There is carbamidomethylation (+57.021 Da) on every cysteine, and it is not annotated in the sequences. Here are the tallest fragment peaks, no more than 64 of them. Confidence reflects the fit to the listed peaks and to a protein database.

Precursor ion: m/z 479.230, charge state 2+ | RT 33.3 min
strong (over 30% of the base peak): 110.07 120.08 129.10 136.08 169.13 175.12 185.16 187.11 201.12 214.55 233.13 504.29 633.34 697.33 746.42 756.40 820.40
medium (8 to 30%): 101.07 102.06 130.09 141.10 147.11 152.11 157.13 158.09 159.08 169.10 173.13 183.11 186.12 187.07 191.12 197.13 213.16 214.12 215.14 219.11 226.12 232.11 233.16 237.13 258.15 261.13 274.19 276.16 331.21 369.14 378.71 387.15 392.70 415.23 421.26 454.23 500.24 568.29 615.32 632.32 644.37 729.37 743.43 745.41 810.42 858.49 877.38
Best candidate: M(ox)IEM(ox)FVR - 99%
Molecular formula: C41H68N10O12S2; Calculated mass: 956.4460 Da; Matched intensity: 35%; Order not fixed by the main ion series: none
Peak assignments: 633.34 [y5-CH4SO], 233.13 [a2], 175.12 [y1], 120.08 [imm. F], 697.33 [y5], 504.29 [y4-CH4SO], 746.42 [y6-CH4SO], 421.26 [y3], 568.29 [y4], 197.13 [b2-CH4SO], 274.19 [y2], 261.13 [b2], 158.09 [y1-NH3], 102.06 [imm. E], 810.42 [y6]

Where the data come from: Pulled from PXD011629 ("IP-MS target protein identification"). Experimental condition: material: SDS-PAGE gel band of immunoprecipitate; treatment: immunoprecipitation with monoclonal antibody; extract: antibody pull-down, in-gel digest. The peptides come from proteins digested with trypsin. Peptides were fragmented with HCD.